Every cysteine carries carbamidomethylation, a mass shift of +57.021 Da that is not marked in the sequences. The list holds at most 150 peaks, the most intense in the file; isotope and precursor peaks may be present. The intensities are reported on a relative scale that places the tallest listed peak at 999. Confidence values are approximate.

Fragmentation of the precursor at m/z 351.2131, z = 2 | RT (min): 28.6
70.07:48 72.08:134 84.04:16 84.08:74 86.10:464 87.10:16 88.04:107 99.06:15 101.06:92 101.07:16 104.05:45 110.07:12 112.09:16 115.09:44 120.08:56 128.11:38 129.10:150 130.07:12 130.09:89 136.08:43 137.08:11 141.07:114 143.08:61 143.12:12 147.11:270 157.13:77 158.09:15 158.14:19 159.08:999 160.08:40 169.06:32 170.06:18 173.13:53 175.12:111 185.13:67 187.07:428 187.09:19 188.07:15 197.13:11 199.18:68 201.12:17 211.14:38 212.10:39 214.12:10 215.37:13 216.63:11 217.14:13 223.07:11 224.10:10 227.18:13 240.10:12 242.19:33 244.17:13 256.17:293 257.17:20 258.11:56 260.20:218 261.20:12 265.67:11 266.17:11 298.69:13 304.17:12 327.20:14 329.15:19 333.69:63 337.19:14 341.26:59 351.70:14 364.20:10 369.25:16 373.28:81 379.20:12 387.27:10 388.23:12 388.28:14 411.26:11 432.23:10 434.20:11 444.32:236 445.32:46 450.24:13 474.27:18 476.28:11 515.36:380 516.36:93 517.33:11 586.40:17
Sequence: DAAALIK (near certain, 99%)
Mods: none
Elemental formula: C31H56N8O10
Calculated mass: 700.4119 Da
Mass error: -0.4 ppm
Share of listed intensity explained: 76%
Bonds covered: 6 of 6
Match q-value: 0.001
Observed mass: 700.412 Da
Residues whose order the peaks leave open: none
What each peak is: 159.08 [a2+]; 86.10 [L/I immonium]; 187.07 [b2+]; 515.36 [y5+]; 256.17 [int(AAL)]; 147.11 [y1+]; 444.32 [y4+]; 260.20 [y2+]; 129.10 [y1-H2O+]; 88.04 [a1+]; 516.36 [y5+ iso1]; 130.09 [y1-NH3+]; 373.28 [y3+]; 157.13 [int(AL-CO)]; 84.08 [K-NH3 immonium]; 199.18 [int(LI-CO)]; 185.13 [int(AL)]; 143.08 [int(AA)]; 258.11 [b3+]; 445.32 [y4+ iso1]; 115.09 [int(AA-CO)]; 160.08 [a2+ iso1]; 242.19 [y2-H2O+]; 169.06 [b2-H2O+]; 257.17 [int(AAL) iso1]; 329.15 [b4+]; 158.14 [int(AL-CO) iso1]; 586.40 [y6+]; 87.10 [L/I immonium iso1]; 369.25 [int(AALI)]; 188.07 [b2+ iso1]; 327.20 [int(AAAL)]; 227.18 [int(LI)]; 240.10 [b3-H2O+]; 261.20 [y2+ iso1]; 214.12 [int(AAA)]

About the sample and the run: Enzyme used for proteolysis: trypsin. Run on Q Exactive HF.